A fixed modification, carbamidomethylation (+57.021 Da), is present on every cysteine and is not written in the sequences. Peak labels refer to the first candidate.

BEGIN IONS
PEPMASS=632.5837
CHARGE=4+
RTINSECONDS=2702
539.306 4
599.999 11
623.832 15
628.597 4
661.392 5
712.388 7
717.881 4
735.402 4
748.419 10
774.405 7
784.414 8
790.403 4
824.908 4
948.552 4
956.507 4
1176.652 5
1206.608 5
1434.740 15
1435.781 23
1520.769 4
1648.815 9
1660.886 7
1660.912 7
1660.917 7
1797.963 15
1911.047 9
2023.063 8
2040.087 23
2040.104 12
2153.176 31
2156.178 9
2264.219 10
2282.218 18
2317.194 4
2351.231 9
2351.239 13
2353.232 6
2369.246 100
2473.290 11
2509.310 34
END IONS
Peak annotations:
599.999 y15^3
661.392 y5
717.881 y12^2
748.419 y6
774.405 y13^2
790.403 b14^2
824.908 b15-H2O^2
948.552 y8
1206.608 y10
1434.740 y12
1648.815 b15-H2O
1660.912 y14
1797.963 y15
1911.047 y16
2023.063 y17-NH3
2040.087 y17
2153.176 y18
2264.219 y19-H2O
2282.218 y19
2351.231 y20-H2O
2369.246 y20
ID: GTSELEIHLIEVEESISKKEEK
Reliability: 0.99
Elemental formula: C109H183N27O41
Calculated mass: 2526.3065 Da
Precursor mass error: -0.3 ppm
Share of listed intensity explained: 63%
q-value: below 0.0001
Protein's organism: Chryseobacterium nematophagum
Order not shown by the fragments: G1-T2, E11-V12, S15-I16, K18-K22

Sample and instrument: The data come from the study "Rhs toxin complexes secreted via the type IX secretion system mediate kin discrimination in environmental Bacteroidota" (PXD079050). Sample source (organism): Chryseobacterium nematophagum. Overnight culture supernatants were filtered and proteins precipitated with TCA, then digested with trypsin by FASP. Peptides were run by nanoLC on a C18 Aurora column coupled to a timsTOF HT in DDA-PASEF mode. Sample conditions: material: culture supernatant (secreted proteins); time: overnight culture; extract: TCA precipitation. Proteins were proteolysed with trypsin. Instrument = timsTOF HT.